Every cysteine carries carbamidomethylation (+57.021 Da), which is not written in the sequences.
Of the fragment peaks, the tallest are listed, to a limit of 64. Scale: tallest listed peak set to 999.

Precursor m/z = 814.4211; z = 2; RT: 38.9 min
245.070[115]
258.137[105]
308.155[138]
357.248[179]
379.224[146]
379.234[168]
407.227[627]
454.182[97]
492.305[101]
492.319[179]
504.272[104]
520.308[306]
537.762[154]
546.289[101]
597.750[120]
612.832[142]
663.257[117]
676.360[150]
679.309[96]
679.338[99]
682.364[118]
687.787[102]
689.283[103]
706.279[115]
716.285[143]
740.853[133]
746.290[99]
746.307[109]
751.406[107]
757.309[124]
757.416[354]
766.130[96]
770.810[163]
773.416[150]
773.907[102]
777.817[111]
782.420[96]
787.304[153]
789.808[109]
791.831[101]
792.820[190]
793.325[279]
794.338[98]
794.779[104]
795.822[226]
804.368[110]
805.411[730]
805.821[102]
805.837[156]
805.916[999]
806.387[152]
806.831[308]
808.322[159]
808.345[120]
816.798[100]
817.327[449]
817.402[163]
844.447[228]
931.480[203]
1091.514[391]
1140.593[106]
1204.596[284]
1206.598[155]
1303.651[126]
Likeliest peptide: QPVVICSSPGVM[Oxidation]LPK
Assignment confidence: 0.99
Modifications: oxidation on M12
Elemental formula: C71H122N18O21S2
Calculated mass: 1626.8473 Da
Share of listed intensity explained: 44%
Observed mass: 1626.828 Da
Residues whose order the peaks leave open: Q1-V3, P9-V11, L13-K15
Annotation:
357.248 → y3
504.272 → y4
757.416 → y7
379.224 → y7++
844.447 → y8
931.480 → y9
1091.514 → y10
1204.596 → y11
1303.651 → y12
537.762 → y10-NH3++
1140.593 → y11-CH4SO
308.155 → b3-NH3
407.227 → b4-NH3
520.308 → b5-NH3
782.420 → precursor-CH4SO++
805.411 → precursor-H2O++
805.916 → precursor-NH3++

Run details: The sample: organism: Macaca fascicularis; material: sperm. enzyme=trypsin. Spectra were acquired on timsTOF Pro.